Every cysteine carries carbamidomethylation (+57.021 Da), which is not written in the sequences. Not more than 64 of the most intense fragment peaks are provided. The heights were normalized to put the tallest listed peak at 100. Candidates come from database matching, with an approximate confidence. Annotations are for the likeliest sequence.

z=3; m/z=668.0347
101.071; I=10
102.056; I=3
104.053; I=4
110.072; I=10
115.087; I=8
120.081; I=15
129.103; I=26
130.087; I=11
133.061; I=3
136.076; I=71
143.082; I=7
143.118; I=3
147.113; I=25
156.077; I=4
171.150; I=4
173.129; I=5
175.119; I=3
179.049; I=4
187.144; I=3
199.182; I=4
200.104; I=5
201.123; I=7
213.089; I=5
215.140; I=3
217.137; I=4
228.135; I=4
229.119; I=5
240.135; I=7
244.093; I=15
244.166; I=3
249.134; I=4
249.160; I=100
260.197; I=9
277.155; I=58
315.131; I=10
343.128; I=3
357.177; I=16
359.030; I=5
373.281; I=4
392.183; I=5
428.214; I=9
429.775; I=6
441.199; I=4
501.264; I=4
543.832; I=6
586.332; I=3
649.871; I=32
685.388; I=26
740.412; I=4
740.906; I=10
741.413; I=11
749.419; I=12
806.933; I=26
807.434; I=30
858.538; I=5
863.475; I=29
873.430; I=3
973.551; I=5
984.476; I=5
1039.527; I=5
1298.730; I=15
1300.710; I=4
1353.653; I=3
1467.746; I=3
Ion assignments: 147.113: y1 +K, 260.197: y2 +I, 373.281: y3 +L, 187.144: y3^2, 858.538: y7, 429.775: y7^2, 543.832: y9^2 +LD, 1298.730: y11 +PD, 649.871: y11^2, 685.388: y12^2 +A, 749.419: y13^2 +Q, 806.933: y14^2 +D, 863.475: y15^2 +I, 277.155: b2 +LY, 129.103: y1-H2O, 130.087: y1-NH3, 740.412: y13-H2O^2, 740.906: y13-NH3^2, 249.160: a2, 200.104: int. QA, 201.123: int. ID-CO, 213.089: int. PD, 229.119: int. ID, 244.093: int. DQ, 315.131: int. DQA, 357.177: int. IDQ, 392.183: int. YID, 428.214: int. IDQA, 441.199: int. PDLD, 101.071: imm(Q), 102.056: imm(E), 136.076: imm(Y), 741.413: y13-NH3^2 M+1, 807.434: y14^2 M+1
Match: LYIDQAPDLDTRVELIK (prob. 0.99)
Formula: C90H148N22O29; Calculated mass: 2001.0783 Da; Precursor mass error: +2.0 ppm; Explained intensity: 81%; Residues the ladder does not order: L1-Y2, P7-D8, L9-D10, T11-E14

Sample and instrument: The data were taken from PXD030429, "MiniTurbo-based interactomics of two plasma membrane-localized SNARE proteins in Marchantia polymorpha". Sample source (organism): Marchantia polymorpha. Enzyme: trypsin. Fragmentation: HCD; instrument: Q Exactive.